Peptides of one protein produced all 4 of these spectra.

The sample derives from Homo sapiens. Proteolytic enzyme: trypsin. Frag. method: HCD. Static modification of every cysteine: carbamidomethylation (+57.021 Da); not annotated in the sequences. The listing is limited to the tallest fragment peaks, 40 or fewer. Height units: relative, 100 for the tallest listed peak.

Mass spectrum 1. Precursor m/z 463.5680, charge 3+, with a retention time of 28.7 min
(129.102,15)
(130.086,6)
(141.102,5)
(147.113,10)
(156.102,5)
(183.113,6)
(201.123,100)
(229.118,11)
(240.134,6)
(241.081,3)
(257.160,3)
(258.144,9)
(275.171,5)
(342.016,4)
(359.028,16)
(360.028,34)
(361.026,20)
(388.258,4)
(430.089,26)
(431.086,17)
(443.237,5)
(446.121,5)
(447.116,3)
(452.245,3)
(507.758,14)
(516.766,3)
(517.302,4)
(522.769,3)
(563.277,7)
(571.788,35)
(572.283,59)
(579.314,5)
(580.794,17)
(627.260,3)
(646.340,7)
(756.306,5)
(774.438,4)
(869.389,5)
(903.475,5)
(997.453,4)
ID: DIQEEKEEIQK (almost certain, 99%)
Ion assignments:
129.102 y1-H2O+
130.086 y1-NH3+
147.113 y1+
201.123 a2+
229.118 b2+
257.160 y2-H2O+
258.144 y2-NH3+
275.171 y2+
388.258 y3+
443.237 y7-H2O++
452.245 y7++
507.758 y8-H2O++
516.766 y8++
517.302 y4+
571.788 y9-H2O++
572.283 y9-NH3++
580.794 y9++
646.340 y5+
774.438 y6+
903.475 y7+

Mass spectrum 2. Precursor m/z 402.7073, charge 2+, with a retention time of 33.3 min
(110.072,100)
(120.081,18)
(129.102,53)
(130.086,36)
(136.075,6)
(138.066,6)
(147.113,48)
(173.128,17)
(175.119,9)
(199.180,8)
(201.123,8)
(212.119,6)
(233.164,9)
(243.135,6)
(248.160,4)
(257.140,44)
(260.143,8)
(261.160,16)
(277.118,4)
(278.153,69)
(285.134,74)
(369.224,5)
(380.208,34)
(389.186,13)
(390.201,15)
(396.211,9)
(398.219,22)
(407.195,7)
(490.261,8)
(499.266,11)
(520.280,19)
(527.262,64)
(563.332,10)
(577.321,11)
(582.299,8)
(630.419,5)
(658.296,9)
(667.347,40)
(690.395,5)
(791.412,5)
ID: HFLEMK (almost certain, 99%)
Ion assignments:
110.072 imm H
120.081 imm F
129.102 y1-H2O+
130.086 y1-NH3+
147.113 y1+
233.164 int FL-CO
243.135 int LE
257.140 a2+
260.143 y2-H2O+
261.160 int FL
278.153 y2+
285.134 b2+
380.208 b3-H2O+
389.186 y3-H2O+
390.201 int FLE
398.219 b3+
407.195 y3+
499.266 a4+
520.280 y4+
527.262 b4+
658.296 b5+
667.347 y5+

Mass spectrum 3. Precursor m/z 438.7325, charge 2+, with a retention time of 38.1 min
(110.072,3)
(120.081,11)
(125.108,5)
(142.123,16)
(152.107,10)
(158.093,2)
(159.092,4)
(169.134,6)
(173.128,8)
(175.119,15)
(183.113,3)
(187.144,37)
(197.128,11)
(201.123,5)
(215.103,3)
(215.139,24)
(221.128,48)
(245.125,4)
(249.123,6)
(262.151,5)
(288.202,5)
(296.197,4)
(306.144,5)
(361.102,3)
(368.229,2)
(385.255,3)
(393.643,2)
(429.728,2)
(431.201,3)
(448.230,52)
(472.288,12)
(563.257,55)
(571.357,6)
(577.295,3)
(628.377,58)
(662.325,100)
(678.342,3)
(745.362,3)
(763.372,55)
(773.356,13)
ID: LTVDWSR (almost certain, 99%)
Ion assignments:
158.093 y1-NH3+
159.092 imm W
173.128 int TV-CO
175.119 y1+
183.113 int TV-H2O
187.144 a2+
197.128 b2-H2O+
201.123 int TV
215.103 int VD
215.139 b2+
245.125 y2-NH3+
262.151 y2+
296.197 b3-H2O+
429.728 p-H2O++
431.201 y3-NH3+
448.230 y3+
563.257 y4+
662.325 y5+
745.362 y6-H2O+
763.372 y6+

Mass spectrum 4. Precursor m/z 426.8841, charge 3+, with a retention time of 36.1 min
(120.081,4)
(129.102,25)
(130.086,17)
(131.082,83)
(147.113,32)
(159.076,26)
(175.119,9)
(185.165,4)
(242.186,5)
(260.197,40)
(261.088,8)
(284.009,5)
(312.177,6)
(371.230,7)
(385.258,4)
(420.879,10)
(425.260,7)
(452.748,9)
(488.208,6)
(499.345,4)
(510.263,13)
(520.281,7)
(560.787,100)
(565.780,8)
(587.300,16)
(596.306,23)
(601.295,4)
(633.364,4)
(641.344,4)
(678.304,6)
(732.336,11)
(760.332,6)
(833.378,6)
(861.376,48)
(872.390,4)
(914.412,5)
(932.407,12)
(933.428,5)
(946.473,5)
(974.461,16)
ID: SATDRDLMELK (almost certain, 99%)
Ion assignments:
129.102 y1-H2O+
130.086 y1-NH3+
131.082 a2+
147.113 y1+
159.076 b2+
242.186 y2-H2O+
260.197 y2+
261.088 int ME
371.230 y3-H2O+
420.879 p-H2O+++
452.748 y7++
488.208 int TDRD
510.263 y8++
520.281 y4+
560.787 y9++
587.300 y10-H2O++
596.306 y10++
633.364 y5+
872.390 b8-H2O+

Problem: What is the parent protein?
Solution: Centrosome-associated protein CEP250 (CEP250, Q9BV73).